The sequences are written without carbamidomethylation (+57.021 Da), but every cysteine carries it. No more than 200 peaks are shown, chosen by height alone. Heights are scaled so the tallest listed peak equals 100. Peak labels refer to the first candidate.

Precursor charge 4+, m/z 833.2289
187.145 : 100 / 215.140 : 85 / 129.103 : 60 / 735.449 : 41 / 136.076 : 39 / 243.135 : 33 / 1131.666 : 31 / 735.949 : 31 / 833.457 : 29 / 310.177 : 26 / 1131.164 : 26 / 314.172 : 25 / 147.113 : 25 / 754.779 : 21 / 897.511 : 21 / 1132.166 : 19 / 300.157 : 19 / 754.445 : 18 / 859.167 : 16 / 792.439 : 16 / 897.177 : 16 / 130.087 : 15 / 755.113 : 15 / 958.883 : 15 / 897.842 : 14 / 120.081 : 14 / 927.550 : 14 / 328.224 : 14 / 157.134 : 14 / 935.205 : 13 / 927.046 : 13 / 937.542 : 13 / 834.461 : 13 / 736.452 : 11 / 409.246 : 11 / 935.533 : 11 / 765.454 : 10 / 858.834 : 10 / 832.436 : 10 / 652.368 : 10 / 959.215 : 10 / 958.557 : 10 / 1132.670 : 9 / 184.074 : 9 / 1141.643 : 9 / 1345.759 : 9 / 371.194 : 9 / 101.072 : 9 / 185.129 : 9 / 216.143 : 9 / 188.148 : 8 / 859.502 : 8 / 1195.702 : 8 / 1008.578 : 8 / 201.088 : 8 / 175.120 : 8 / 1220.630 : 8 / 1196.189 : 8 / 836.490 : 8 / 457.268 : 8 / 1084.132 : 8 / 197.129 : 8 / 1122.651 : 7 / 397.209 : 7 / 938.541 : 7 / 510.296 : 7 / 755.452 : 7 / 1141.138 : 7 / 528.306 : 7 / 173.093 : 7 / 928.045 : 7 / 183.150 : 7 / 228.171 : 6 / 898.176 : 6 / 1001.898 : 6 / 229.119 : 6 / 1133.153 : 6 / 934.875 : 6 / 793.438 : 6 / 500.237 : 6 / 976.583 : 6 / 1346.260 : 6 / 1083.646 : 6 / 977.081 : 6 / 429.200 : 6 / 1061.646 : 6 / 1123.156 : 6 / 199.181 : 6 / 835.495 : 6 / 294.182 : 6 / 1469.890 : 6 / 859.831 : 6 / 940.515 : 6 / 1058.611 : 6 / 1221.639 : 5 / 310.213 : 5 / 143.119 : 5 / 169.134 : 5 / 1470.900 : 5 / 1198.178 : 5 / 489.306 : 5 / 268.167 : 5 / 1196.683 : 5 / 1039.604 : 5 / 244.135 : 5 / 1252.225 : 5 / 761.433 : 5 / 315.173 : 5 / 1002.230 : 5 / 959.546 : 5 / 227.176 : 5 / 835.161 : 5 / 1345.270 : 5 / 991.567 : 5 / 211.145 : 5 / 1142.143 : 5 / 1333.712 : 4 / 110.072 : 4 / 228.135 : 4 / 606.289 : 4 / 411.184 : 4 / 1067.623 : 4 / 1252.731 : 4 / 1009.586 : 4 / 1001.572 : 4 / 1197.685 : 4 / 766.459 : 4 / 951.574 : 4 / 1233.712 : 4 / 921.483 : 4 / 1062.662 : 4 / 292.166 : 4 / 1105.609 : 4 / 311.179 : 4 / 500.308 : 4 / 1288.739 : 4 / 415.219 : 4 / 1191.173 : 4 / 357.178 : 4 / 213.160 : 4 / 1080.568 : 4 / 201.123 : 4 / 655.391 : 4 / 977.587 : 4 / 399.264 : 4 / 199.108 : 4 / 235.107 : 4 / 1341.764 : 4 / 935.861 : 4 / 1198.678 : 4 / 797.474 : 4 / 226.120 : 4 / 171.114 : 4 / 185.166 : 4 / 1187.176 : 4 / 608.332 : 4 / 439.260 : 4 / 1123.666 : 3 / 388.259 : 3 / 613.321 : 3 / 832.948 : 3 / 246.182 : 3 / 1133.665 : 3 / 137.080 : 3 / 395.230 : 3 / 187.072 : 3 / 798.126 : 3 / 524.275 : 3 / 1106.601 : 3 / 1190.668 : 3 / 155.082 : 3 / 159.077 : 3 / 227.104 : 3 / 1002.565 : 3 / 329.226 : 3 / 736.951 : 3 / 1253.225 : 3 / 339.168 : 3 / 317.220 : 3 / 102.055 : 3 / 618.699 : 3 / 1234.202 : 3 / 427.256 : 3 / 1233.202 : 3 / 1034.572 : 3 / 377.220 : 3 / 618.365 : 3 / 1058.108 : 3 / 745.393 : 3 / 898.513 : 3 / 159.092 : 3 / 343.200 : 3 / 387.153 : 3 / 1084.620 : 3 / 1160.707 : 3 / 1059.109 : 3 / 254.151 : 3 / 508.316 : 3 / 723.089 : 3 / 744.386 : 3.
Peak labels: 187.145 a2, 215.140 b2, 129.103 y1-H2O, 735.449 y12(2+), 136.076 immonium Y, 243.135 internal-LE, 1131.666 y19(2+) 13C, 735.949 y12(2+) 13C, 310.177 y2, 1131.164 y19(2+), 314.172 internal-LEA, 147.113 y1, 754.779 y19(3+) 13C, 897.511 y23(3+) 13C, 1132.166 y19(2+) 13C2, 300.157 internal-AID, 754.445 y19(3+), 859.167 y22(3+) 13C, 897.177 y23(3+), 130.087 y1-NH3, 755.113 y19(3+) 13C2, 958.883 y25(3+) 13C, 897.842 y23(3+) 13C2, 328.224 b3, 157.134 internal-AI-CO, 935.205 y24(3+) 13C, 736.452 y12(2+) 13C2, 409.246 y3, 935.533 y24(3+) 13C2, 858.834 y22(3+), 652.368 internal-PTDKPL, 959.215 y25(3+) 13C2, 958.557 y25(3+), 1132.670 y19(2+) 13C3, 371.194 internal-AIDA, 101.072 immonium Q, 185.129 internal-AI, 216.143 b2 13C, 188.148 a2 13C, 859.502 y22(3+) 13C2, 201.088 internal-EA, 457.268 b4, 197.129 b2-H2O, 1122.651 y19-NH3(2+), 510.296 b5-H2O, 755.452 y19(3+) 13C3, 528.306 b5, 173.093 internal-EA-CO, 183.150 internal-PL-CO, 898.176 y23(3+) 13C3, 1001.898 y26(3+) 13C, 229.119 internal-ID, 934.875 y24(3+), 429.200 internal-EAID, 1123.156 y19-NH3(2+) 13C, 199.181 internal-LL-CO, 835.495 y21(3+) 13C, 1469.890 y12, 859.831 y22(3+) 13C3, 310.213 b3-H2O, 1470.900 y12 13C, 1252.225 y21(2+), 315.173 internal-LEA 13C, 1002.230 y26(3+) 13C2, 959.546 y25(3+) 13C3, 227.176 internal-LL, 835.161 y21(3+), 1345.270 y23(2+), 211.145 internal-PL, 1252.731 y21(2+) 13C, 1001.572 y26(3+), 292.166 y2-H2O, 311.179 y2 13C, 500.308 a5, 357.178 internal-LQD, 201.123 internal-ID-CO, 199.108 internal-PT, 935.861 y24(3+) 13C3, 171.114 internal-PT-CO, 1187.176 y20-NH3(2+), 439.260 b4-H2O, 1123.666 y19-NH3(2+) 13C2, 137.080 immonium Y 13C, 187.072 internal-DA, 524.275 y4, 159.077 internal-DA-CO, 227.104 internal-EP, 1002.565 y26(3+) 13C3, 329.226 b3 13C, 736.951 y12(2+) 13C3, 1253.225 y21(2+) 13C2, 102.055 immonium E, 427.256 internal-LLEA, 1034.572 b19-H2O(2+)
Matches:
  TLLEAIDAIEPPKRPTDKPLRLPLQDVYK [0.98]
Calculated monoisotopic mass: 3328.8759 Da | Precursor mass error: +3.2 ppm | Bonds covered: 13 of 28 | Protein: Elongation factor 1-alpha (tef-1, Q01372) | Organism: Neurospora crassa

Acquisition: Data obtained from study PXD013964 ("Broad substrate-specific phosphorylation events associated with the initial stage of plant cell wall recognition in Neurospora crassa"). The sample was taken from Neurospora crassa. Protein cleavage by trypsin. The spectra were recorded on Q Exactive.